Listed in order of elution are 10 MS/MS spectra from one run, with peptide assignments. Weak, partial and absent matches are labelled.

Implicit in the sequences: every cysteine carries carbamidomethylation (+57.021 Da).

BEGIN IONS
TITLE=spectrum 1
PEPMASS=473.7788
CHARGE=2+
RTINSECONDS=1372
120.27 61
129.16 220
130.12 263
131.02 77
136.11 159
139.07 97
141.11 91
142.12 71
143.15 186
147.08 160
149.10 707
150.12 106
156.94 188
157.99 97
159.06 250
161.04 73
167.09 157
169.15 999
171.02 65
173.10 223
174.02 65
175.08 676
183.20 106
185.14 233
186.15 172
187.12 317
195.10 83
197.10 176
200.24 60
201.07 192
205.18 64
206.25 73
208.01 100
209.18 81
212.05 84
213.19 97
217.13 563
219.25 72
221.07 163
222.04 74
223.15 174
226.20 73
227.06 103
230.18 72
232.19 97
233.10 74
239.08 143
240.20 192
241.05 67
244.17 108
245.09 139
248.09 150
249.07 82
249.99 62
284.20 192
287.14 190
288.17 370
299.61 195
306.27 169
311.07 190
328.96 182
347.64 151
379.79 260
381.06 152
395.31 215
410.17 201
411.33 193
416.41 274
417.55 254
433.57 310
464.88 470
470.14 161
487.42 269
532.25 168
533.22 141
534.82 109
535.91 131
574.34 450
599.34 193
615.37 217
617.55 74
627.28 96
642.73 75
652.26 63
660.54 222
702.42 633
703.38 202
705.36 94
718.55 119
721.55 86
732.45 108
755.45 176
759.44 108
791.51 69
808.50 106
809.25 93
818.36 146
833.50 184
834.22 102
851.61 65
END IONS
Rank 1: LMSQALRK, probability 85%; or something unlisted, probability 15%
Modified residues: none; Chemical formula: C40H75N13O11S; Cleavages seen: 6 of 7
Assignments: 129.16 (y1-H2O), 147.08 (y1), 217.13 (a2), 227.06 (b2-H2O), 245.09 (b2), 416.41 (y3), 464.88 (prec-H2O²⁺), 487.42 (y4), 615.37 (y5), 702.42 (y6), 703.38 (y6 iso1), 833.50 (y7)

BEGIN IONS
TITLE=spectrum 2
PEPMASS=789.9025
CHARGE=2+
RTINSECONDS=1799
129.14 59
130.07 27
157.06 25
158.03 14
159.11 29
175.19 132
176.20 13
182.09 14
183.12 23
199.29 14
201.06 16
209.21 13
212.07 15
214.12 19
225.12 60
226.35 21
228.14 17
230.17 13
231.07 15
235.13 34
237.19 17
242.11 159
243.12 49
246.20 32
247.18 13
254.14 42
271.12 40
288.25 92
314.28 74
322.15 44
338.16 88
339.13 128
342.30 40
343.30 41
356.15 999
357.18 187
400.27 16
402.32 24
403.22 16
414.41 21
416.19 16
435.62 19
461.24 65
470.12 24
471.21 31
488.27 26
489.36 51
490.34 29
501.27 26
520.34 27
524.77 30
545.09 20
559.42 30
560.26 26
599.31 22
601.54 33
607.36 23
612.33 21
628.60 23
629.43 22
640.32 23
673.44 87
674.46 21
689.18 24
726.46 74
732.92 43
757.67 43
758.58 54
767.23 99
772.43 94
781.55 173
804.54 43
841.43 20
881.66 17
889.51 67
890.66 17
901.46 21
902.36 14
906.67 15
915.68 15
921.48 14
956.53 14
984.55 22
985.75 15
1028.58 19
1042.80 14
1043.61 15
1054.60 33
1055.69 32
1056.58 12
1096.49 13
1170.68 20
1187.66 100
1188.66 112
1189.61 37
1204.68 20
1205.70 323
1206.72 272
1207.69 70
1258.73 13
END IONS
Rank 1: AGVDKLAADMAVDFR, probability 50%; or something unlisted, probability 50%
Assignments: 129.14 (b2), 175.19 (y1), 322.15 (y2), 343.30 (b4), 471.21 (b5), 607.36 (y5), 726.46 (b8), 841.43 (b9)

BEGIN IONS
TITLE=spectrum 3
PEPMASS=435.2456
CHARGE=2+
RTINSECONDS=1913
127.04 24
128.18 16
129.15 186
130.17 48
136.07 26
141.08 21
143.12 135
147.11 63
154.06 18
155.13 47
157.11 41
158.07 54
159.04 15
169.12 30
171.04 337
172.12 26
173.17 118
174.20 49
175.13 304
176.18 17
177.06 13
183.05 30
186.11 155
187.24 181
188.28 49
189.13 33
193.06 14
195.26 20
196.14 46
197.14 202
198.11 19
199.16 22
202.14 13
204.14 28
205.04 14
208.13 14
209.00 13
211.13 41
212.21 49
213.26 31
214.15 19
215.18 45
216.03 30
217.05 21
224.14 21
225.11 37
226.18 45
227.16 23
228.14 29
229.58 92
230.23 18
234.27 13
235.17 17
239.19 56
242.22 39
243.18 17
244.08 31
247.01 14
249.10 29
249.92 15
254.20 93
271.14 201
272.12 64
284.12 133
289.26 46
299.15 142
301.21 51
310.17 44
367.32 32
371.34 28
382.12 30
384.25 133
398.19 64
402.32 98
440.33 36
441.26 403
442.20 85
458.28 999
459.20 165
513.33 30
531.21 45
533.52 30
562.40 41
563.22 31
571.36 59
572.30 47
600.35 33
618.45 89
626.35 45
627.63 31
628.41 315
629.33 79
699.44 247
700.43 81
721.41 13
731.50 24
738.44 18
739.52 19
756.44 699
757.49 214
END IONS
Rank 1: LGAGLPGER, probability 99%
Modified residues: none; Chemical formula: C37H64N12O12; Cleavages seen: 6 of 8
Assignments: 143.12 (a2), 157.11 (y1-H2O), 171.04 (b2), 175.13 (y1), 224.14 (b3-H2O), 229.58 (y4²⁺), 242.22 (b3), 299.15 (b4), 384.25 (a5), 440.33 (y4-H2O), 441.26 (y4-NH3), 442.20 (y4-NH3 iso1), 458.28 (y4), 459.20 (y4 iso1), 571.36 (y5), 628.41 (y6), 629.33 (y6 iso1), 699.44 (y7), 700.43 (y7 iso1), 756.44 (y8), 757.49 (y8 iso1)

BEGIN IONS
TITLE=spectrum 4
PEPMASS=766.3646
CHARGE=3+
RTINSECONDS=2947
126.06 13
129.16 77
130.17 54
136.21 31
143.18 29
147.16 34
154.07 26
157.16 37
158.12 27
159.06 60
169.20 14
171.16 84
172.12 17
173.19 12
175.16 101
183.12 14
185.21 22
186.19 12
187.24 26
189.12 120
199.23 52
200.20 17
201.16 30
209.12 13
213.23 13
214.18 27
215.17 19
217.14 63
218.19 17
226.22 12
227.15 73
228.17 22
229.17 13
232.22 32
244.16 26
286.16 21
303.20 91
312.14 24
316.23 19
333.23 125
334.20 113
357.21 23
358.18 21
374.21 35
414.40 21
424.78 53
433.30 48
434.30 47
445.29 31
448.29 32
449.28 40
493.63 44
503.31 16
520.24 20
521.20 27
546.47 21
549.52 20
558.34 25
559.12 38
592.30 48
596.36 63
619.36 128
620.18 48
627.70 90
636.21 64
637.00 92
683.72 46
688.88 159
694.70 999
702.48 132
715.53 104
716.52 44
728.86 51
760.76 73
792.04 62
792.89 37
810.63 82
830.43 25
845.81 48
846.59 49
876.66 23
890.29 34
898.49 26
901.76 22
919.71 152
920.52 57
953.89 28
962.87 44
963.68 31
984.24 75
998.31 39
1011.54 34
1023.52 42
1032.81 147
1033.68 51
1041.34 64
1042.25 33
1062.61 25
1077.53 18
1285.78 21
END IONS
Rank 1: SEPEFAYSDRERDGLLEAGR, probability 99%
Modified residues: none; Chemical formula: C97H149N29O36; Cleavages seen: 8 of 19
Assignments: 136.21 (Imm-Y), 157.16 (y1-H2O), 175.16 (y1), 189.12 (a2), 214.18 (y2-H2O), 217.14 (b2), 232.22 (y2), 303.20 (y3), 558.34 (y10²⁺), 619.36 (y16³⁺), 627.70 (y11-H2O²⁺ or y11-NH3²⁺), 694.70 (y18³⁺), 702.48 (b19-H2O³⁺), 715.53 (y7), 716.52 (y7 iso1), 792.04 (b13²⁺), 830.43 (y8)

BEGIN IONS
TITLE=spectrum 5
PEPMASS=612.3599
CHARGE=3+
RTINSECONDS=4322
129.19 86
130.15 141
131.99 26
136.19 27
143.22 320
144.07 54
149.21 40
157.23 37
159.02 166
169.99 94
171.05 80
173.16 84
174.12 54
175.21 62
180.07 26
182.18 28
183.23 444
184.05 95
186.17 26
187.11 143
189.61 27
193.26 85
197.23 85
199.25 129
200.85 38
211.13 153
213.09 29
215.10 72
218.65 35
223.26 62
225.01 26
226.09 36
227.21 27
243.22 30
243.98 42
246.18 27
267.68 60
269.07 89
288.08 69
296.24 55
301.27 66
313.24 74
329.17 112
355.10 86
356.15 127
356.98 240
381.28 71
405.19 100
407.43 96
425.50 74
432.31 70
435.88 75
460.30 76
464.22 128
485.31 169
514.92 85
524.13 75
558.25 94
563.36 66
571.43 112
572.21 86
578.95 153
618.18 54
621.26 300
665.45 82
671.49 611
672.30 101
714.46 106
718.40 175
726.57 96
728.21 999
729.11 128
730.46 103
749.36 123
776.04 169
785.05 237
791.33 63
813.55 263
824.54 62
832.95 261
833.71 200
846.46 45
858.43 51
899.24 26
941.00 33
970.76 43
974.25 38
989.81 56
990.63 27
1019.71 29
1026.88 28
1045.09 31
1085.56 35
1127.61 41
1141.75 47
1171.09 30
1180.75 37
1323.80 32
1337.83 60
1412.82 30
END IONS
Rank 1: GIPIITVINKWDRPGR, probability 99%
Modified residues: none; Chemical formula: C84H139N25O21; Cleavages seen: 9 of 15
Assignments: 143.22 (a2), 159.02 (Imm-W), 175.21 (y1), 215.10 (y2-NH3), 329.17 (y3), 381.28 (b4), 485.31 (y4), 514.92 (y8²⁺), 571.43 (y9²⁺), 621.26 (y10²⁺), 671.49 (y11²⁺), 728.21 (y12²⁺), 832.95 (y14²⁺), 1141.75 (y9)

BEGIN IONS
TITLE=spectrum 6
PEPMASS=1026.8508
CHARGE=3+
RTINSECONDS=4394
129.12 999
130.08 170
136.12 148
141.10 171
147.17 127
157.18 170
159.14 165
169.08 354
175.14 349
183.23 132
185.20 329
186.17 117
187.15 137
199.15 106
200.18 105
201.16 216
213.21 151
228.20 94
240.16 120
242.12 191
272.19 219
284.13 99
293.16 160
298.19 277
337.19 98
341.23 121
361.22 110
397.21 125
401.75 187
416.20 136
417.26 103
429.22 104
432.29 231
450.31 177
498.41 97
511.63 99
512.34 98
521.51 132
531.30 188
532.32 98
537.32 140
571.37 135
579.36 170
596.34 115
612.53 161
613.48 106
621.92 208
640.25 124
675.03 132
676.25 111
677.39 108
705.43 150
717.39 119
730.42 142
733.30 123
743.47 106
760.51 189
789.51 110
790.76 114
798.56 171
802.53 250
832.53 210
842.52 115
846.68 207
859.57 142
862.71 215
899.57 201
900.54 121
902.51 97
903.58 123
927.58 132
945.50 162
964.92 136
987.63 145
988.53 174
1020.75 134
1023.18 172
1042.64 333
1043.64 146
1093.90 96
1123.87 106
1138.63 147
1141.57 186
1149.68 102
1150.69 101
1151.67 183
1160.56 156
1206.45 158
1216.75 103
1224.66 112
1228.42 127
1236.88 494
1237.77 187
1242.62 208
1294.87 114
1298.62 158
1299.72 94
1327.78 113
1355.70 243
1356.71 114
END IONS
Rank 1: EVLRAENDDVTLKPAEFYEENNITLR, probability 99%
Modified residues: none; Chemical formula: C134H212N36O47; Cleavages seen: 12 of 25
Assignments: 136.12 (Imm-Y), 175.14 (y1), 201.16 (a2), 498.41 (b4), 571.37 (b10²⁺), 621.92 (b11²⁺), 730.42 (y6), 798.56 (y13²⁺), 859.57 (y7), 862.71 (y14²⁺), 988.53 (y8), 1042.64 (b9), 1043.64 (b9 iso1), 1141.57 (b10), 1151.67 (y9), 1242.62 (b11), 1298.62 (y10), 1299.72 (y10 iso1), 1355.70 (b12), 1356.71 (b12 iso1)

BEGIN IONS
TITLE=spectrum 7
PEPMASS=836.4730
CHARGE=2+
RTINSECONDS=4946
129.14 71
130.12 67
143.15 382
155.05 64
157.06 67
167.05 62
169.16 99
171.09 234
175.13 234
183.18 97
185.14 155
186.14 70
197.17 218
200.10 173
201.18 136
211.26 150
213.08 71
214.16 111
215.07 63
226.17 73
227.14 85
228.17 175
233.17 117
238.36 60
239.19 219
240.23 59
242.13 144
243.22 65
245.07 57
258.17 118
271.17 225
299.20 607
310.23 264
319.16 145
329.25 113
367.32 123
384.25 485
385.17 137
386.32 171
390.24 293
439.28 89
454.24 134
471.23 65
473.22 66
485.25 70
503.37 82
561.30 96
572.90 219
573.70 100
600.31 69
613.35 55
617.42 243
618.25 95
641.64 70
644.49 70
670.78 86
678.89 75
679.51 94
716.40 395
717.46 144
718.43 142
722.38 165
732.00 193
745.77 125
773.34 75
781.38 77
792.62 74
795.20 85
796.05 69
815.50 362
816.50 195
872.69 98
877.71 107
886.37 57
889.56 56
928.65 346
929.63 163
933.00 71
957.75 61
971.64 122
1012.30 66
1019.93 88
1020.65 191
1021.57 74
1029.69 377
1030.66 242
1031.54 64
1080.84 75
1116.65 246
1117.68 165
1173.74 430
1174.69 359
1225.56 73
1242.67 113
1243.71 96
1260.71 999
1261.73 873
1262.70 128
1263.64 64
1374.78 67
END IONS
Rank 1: GLAGISGSTLVVNIAGSR, probability 99%
Modified residues: none; Chemical formula: C71H126N22O24; Cleavages seen: 15 of 17
Assignments: 143.15 (a2), 157.06 (y1-H2O), 171.09 (b2), 175.13 (y1), 214.16 (a3), 242.13 (b3), 245.07 (y2-NH3), 271.17 (a4), 299.20 (b4), 319.16 (y3), 384.25 (a5), 390.24 (y4), 471.23 (a6), 485.25 (y5-H2O), 503.37 (y5), 600.31 (y6-NH3), 617.42 (y6), 618.25 (y6 iso1), 716.40 (y7), 717.46 (y7 iso1), 815.50 (y8), 816.50 (y8 iso1), 928.65 (y9), 929.63 (y9 iso1), 1029.69 (y10), 1030.66 (y10 iso1), 1116.65 (y11), 1117.68 (y11 iso1), 1173.74 (y12), 1174.69 (y12 iso1), 1242.67 (y13-H2O), 1260.71 (y13), 1261.73 (y13 iso1)

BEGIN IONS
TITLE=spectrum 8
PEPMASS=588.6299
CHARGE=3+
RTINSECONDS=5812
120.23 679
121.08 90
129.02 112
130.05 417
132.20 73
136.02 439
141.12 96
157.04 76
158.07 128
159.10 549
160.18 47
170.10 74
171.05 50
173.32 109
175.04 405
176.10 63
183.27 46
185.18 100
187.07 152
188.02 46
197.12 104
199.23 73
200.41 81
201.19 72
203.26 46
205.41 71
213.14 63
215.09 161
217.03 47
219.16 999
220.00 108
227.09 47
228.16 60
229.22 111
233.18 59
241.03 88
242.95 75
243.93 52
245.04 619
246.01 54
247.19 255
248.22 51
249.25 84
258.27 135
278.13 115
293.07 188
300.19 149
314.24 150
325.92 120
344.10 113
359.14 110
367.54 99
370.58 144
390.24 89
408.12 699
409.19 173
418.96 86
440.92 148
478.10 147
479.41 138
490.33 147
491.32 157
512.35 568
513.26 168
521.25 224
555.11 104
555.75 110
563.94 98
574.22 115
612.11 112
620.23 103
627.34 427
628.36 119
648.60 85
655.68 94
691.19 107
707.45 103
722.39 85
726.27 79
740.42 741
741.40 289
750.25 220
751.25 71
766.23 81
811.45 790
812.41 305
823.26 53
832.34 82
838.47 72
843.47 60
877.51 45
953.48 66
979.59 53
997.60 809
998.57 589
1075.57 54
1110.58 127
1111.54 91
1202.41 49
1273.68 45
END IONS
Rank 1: FVDEYLWALDSLHR, probability 99%
Modified residues: none; Chemical formula: C83H118N20O23; Cleavages seen: 10 of 13
Assignments: 120.23 (Imm-F), 136.02 (Imm-Y), 159.10 (Imm-W), 175.04 (y1), 213.14 (y3²⁺), 219.16 (a2), 229.22 (b2-H2O), 247.19 (b2), 314.24 (y5²⁺), 344.10 (b3-H2O), 490.33 (y8-H2O²⁺), 491.32 (b4), 512.35 (y4), 513.26 (y4 iso1), 555.75 (y9²⁺), 627.34 (y5), 628.36 (y5 iso1), 722.39 (y6-H2O), 740.42 (y6), 741.40 (y6 iso1), 811.45 (y7), 812.41 (y7 iso1), 953.48 (b7), 979.59 (y8-H2O), 997.60 (y8), 998.57 (y8 iso1), 1110.58 (y9), 1111.54 (y9 iso1), 1273.68 (y10)

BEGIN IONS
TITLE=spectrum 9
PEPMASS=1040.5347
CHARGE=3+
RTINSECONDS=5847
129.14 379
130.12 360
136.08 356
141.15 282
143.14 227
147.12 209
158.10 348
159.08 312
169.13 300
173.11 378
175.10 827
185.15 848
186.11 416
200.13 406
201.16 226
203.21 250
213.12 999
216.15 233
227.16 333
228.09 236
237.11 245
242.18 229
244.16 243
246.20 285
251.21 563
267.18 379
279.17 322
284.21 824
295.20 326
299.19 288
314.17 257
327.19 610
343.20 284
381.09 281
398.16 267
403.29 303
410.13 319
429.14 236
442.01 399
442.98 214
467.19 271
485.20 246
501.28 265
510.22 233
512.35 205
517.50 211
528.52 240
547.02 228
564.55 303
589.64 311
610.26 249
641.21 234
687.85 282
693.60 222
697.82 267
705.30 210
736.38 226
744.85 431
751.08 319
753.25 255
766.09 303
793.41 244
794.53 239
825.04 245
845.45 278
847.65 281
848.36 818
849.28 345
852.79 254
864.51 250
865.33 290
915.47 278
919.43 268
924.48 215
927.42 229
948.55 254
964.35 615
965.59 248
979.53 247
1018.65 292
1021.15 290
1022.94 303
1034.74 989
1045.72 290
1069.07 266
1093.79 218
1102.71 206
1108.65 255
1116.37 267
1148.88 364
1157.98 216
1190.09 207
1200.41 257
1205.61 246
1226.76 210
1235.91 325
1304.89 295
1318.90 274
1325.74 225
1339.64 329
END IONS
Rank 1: unassigned

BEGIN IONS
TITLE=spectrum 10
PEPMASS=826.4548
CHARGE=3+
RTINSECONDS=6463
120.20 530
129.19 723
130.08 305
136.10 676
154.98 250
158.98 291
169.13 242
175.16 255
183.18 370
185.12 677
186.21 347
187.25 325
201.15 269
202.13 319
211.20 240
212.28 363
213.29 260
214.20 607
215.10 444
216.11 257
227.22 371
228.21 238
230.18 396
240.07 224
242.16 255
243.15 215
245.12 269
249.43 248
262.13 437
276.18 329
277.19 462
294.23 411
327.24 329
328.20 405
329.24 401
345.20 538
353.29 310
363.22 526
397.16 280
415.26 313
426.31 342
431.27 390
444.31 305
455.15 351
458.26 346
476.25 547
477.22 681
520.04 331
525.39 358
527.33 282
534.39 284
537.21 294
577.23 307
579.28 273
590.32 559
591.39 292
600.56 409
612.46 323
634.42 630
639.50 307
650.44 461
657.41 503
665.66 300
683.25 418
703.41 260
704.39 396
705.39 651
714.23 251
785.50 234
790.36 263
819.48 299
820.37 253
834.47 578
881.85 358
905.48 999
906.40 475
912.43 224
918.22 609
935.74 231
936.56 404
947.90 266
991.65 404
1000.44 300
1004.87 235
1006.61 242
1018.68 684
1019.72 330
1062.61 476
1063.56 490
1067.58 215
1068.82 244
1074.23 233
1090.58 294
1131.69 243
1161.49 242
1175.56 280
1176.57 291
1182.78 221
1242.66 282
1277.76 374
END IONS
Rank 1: QTTYLLEKLQQLLAEAGTSLEK, probability 98%
Modified residues: none; Chemical formula: C110H185N27O37; Cleavages seen: 13 of 21
Assignments: 136.10 (Imm-Y), 202.13 (a2), 230.18 (b2), 276.18 (y2), 476.25 (y4), 577.23 (y5), 634.42 (y6), 703.41 (b6-NH3), 705.39 (y7), 834.47 (y8), 905.48 (y9), 906.40 (y9 iso1), 1018.68 (y10), 1019.72 (y10 iso1), 1074.23 (y19²⁺), 1090.58 (b9), 1131.69 (y11), 1175.56 (y21²⁺), 1242.66 (y12-NH3)

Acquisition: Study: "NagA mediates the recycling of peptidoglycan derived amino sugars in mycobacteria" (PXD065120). Sample origin: Mycolicibacterium smegmatis. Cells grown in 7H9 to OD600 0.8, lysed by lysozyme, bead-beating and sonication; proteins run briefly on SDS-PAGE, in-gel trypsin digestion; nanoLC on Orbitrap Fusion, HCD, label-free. Proteolytic enzyme: trypsin. Measured on Orbitrap Fusion. Fragment masses are of low resolution, good to about 0.5 m/z.